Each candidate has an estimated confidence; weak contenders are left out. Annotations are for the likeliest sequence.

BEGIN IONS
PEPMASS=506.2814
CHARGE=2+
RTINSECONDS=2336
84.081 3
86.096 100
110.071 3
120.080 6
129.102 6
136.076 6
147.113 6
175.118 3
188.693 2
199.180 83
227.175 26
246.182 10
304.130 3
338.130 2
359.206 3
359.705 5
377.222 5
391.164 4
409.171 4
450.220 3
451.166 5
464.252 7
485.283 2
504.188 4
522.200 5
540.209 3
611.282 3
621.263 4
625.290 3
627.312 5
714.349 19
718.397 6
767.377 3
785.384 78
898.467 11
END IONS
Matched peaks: {"147.113": "y1", "246.182": "y2", "377.222": "y3", "464.252": "y4", "627.312": "y5", "714.349": "y6", "785.384": "y7", "898.467": "y8", "227.175": "b2", "129.102": "y1-H2O", "767.377": "y7-H2O", "199.180": "a2", "409.171": "internal ASYS", "84.081": "imm(K-NH3)", "86.096": "imm(L/I)", "136.076": "imm(Y)"}
Candidates: {"LLASYSMVK": "very strong, 99%"}
Formula: C46H78N10O13S | Error: +1.2 ppm | Share of listed intensity explained: 84% | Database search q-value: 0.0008

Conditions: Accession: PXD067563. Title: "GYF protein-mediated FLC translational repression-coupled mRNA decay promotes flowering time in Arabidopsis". The sample was taken from Arabidopsis thaliana. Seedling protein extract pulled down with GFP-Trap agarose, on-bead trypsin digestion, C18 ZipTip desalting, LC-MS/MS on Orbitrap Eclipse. The sample: material: seedlings; time: 1 week old; genotype: gyf-1 complemented with pGYF1-GYF1-GFP; treatment: GFP-Trap pull-down; extract: GFP-Trap immunoprecipitate, on-bead digest. The peptides result from digestion with trypsin. How were the spectra acquired? On Orbitrap Eclipse, using HCD.